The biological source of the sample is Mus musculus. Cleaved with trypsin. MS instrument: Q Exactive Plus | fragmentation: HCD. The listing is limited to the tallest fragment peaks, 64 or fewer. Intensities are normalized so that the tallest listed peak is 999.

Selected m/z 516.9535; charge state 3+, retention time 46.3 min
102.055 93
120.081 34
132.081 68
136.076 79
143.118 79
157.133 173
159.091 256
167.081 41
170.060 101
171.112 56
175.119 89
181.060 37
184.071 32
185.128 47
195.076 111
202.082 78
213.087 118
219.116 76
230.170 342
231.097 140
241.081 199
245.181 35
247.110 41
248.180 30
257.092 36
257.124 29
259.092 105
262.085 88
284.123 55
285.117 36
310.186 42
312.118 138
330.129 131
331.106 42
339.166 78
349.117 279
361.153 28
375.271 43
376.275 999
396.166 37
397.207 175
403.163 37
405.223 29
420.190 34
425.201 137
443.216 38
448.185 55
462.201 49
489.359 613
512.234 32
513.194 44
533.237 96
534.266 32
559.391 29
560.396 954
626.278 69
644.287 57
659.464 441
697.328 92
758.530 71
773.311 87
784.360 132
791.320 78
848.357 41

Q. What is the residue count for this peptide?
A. It contains 12 residues.

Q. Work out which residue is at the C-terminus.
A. Lysine (K)

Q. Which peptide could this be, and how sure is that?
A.
- EEAISNM[+15.9949]VVALK[+229.1629] [almost certain]

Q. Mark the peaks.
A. 376.275 [y1 +K[+229.1629]]; 489.359 [y2 +L]; 245.181 [y2^2]; 560.396 [y3 +A]; 659.464 [y4 +V]; 758.530 [y5 +V]; 259.092 [b2 +EE]; 330.129 [b3 +A]; 443.216 [b4 +I]; 644.287 [b6 +SN]; 791.320 [b7 +M[+15.9949]]; 241.081 [b2-H2O]; 312.118 [b3-H2O]; 425.201 [b4-H2O]; 512.234 [b5-H2O]; 626.278 [b6-H2O]; 773.311 [b7-H2O]; 102.055 [a1]; 231.097 [a2]; 143.118 [int(VA-CO)]; 157.133 [int(AI-CO)]; 171.112 [int(VA)]; 184.071 [int(SN-H2O)]; 185.128 [int(AI)]; 202.082 [int(SN)]; 219.116 [int(M[+15.9949]V-CO)]; 247.110 [int(M[+15.9949]V)]; 262.085 [int(NM[+15.9949])]; 331.106 [int(SNM[+15.9949]-H2O)]; 349.117 [int(SNM[+15.9949])]; 361.153 [int(NM[+15.9949]V)]; 448.185 [int(SNM[+15.9949]V)]; 462.201 [int(ISNM[+15.9949])]; 230.170 [cleaved tag]

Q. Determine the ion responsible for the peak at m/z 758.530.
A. For m/z 758.530, the assignment is y5: the last 5 residues (VVALK), charge 1+.